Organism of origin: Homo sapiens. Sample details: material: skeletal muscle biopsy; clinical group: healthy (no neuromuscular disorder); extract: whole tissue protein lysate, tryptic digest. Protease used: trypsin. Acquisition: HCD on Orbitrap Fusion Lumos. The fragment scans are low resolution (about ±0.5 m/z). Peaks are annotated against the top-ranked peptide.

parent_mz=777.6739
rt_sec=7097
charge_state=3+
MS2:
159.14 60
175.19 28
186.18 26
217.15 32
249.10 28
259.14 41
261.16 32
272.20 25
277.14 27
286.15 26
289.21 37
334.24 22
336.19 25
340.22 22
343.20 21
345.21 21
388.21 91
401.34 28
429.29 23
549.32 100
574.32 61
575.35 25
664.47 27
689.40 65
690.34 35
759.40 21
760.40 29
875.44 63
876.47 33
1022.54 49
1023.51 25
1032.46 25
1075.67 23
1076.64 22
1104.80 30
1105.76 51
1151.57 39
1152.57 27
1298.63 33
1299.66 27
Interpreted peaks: {"y(1) +R": 175.19, "y(3) +GG": 289.21, "y(4) +V": 388.21, "y(5) +W": 574.32, "y(6) +D": 689.40, "y(6)^2+": 345.21, "y(7) +W": 875.44, "y(8) +F": 1022.54, "y(9) +E": 1151.57, "y(10) +F": 1298.63, "b(2) +EF": 277.14, "b(3) +G": 334.24, "y(3)-NH3": 272.20, "b(2)-H2O": 259.14, "b(4)-H2O": 429.29, "a(2)": 249.10, "a(7)": 760.40, "imm(W)": 159.14, "y(5) isotope": 575.35, "y(6) isotope": 690.34, "y(7) isotope": 876.47, "y(8) isotope": 1023.51, "y(9) isotope": 1152.57, "y(10) isotope": 1299.66}
Possible sequences: {"EFGIDPQ[Deamidated]NMFEFWDWVGGR": "35%", "EFGIDPQN[Deamidated]MFEFWDWVGGR": "35%", "EFGIDPQNMFEFWDWVGGR isolated at M+1": "15%"}
Organism: Homo sapiens
Measured neutral mass: 2330.000 Da